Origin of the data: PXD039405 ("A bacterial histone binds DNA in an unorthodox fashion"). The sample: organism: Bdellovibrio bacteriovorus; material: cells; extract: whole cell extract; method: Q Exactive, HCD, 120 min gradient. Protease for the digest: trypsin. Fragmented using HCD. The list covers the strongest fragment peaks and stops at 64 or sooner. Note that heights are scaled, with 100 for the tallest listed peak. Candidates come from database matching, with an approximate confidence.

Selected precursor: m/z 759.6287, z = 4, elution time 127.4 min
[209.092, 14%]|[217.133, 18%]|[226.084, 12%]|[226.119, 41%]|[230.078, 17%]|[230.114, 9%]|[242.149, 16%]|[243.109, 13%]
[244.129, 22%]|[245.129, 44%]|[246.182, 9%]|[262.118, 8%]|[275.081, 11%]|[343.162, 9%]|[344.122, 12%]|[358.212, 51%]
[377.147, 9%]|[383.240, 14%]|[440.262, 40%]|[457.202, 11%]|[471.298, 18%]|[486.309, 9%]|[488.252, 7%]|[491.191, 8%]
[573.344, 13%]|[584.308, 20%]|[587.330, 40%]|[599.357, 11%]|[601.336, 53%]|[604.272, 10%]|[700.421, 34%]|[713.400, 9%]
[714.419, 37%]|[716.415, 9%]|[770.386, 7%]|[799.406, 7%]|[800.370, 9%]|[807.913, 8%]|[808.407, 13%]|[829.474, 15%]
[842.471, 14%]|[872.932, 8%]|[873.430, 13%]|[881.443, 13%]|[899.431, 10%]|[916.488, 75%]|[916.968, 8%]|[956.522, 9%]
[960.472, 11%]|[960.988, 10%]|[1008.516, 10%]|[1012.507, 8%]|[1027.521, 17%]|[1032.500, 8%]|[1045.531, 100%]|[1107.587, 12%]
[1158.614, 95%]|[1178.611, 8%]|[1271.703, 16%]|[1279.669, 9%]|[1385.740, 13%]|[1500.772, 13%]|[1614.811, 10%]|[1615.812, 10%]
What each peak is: 217.13 = internal-PF-CO, 226.12 = b(2)-H2O, 230.08 = internal-ND, 242.15 = internal-IQ, 243.11 = internal-QN, 244.13 = b(2), 245.13 = internal-PF, 246.18 = y(2), 262.12 = internal-FN, 275.08 = internal-NC[Carbamidomethyl], 343.16 = internal-DNL, 344.12 = internal-NDN, 358.21 = internal-PFI, 377.15 = internal-FND, 383.24 = y(3), 440.26 = y(4), 457.20 = internal-NDNL, 471.30 = internal-PFII, 486.31 = internal-KPFI, 488.25 = b(4), 491.19 = internal-FNDN, 584.31 = b(5)-NH3, 587.33 = y(5), 599.36 = internal-PFIIQ, 601.34 = b(5), 700.42 = y(6), 713.40 = internal-PFIIQN, 714.42 = b(6), 799.41 = y(14)-NH3 2+, 807.91 = y(14) 2+, 842.47 = b(7), 872.93 = y(15)-NH3 2+, 873.43 = y(15)-NH3 2+ iso1, 881.44 = y(15) 2+, 916.49 = y(8), 916.97 = y(16) 2+, 956.52 = b(8), 960.47 = y(17) 2+, 1012.51 = precursor 3+, 1027.52 = y(9)-H2O, 1045.53 = y(9), 1158.61 = y(10), 1271.70 = y(11), 1385.74 = y(12), 1500.77 = y(13), 1614.81 = y(14), 1615.81 = y(14) iso1
Plausible peptides:
1. DKPFIIQNC[Carbamidomethyl]SAFNDNLLESELFGHVK (confident, 99%)
Molecular formula: C136H207N35O42S | Theoretical neutral mass: 3034.4859 Da | Error: -0.1 ppm | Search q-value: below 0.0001